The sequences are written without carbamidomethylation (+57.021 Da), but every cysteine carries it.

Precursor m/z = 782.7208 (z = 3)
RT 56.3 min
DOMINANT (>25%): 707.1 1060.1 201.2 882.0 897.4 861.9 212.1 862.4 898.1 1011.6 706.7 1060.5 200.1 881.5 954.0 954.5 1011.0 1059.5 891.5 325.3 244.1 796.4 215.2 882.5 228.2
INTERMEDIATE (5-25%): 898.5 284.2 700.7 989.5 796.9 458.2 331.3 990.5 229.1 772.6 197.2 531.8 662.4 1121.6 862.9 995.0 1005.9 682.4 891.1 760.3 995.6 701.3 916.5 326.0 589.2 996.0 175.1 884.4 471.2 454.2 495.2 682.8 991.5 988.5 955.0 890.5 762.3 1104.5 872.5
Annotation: 244.1: y(2) | 331.3: y(3) | 682.4: y(11)^2+ | 796.4: y(13)^2+ | 861.9: y(14)^2+ | 897.4: y(15)^2+ | 954.0: y(16)^2+ | 1011.0: y(17)^2+ | 1059.5: y(18)^2+ | 707.1: y(18)^3+ | 201.2: a(2)
Rank 1: DIPNLAMLDGDELREWFSPK - very strong
Mods: none | Theoretical neutral mass: 2345.1362 Da | Precursor mass error: +1.9 ppm | Share of listed intensity explained: 28% | Bond coverage: 9 of 19 | Taxon: Nitrosopumilus maritimus | Observed mass: 2345.141 Da

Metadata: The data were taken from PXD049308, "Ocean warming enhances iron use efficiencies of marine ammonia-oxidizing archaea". Sample source (organism): Nitrosopumilus maritimus SCM1. Sample details: strain: SCM1; material: whole cells; medium: trace metal clean medium with 1 mM ammonia. Digestion of the proteins employed trypsin. The measurements were made on Orbitrap Fusion. Fragments were measured at unit resolution, so match them within 0.5 m/z.